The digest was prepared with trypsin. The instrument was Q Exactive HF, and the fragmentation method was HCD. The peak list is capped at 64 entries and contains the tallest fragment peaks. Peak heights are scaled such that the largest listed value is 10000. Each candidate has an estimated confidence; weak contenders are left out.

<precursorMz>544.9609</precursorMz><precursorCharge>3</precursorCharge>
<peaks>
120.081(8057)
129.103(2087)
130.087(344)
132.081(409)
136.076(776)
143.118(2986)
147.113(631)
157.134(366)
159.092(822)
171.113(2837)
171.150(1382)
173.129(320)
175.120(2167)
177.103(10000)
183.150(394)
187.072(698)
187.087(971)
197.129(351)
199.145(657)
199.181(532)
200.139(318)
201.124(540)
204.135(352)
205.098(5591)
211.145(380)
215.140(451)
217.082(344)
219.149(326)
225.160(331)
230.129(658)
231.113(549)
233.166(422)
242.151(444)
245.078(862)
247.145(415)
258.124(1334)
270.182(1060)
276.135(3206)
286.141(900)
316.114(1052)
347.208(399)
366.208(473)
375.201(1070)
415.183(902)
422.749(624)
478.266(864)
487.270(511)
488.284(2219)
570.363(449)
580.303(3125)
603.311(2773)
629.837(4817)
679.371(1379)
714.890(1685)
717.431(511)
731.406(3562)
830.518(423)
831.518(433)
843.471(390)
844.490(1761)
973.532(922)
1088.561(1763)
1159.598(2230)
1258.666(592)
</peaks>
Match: GFAVVADEIKDLAER
Match confidence: 0.99
Other contenders: -
Bonds covered: 12 of 14
Explained peaks: 120.081 imm F | 143.118 int(AV-CO) | 171.113 int(AV) | 171.150 int(VV-CO) | 175.120 y1 | 177.103 a2 | 187.072 int(AD) | 187.087 b2-H2O | 199.145 int(VV) | 205.098 b2 | 217.082 int(DE-CO) | 245.078 int(DE) | 258.124 b3-H2O | 270.182 int(AVV) | 276.135 b3 | 286.141 int(VAD) | 316.114 int(ADE) | 347.208 a4 | 366.208 y6^2+ | 375.201 b4 | 415.183 int(VADE) | 422.749 y7^2+ | 478.266 y8-H2O^2+ | 487.270 y8^2+ | 488.284 y4 | 580.303 y10^2+ | 603.311 y5 | 629.837 b12^2+ | 679.371 y12^2+ | 714.890 y13^2+ | 731.406 y6 | 844.490 y7 | 973.532 y8 | 1088.561 y9 | 1159.598 y10 | 1258.666 b12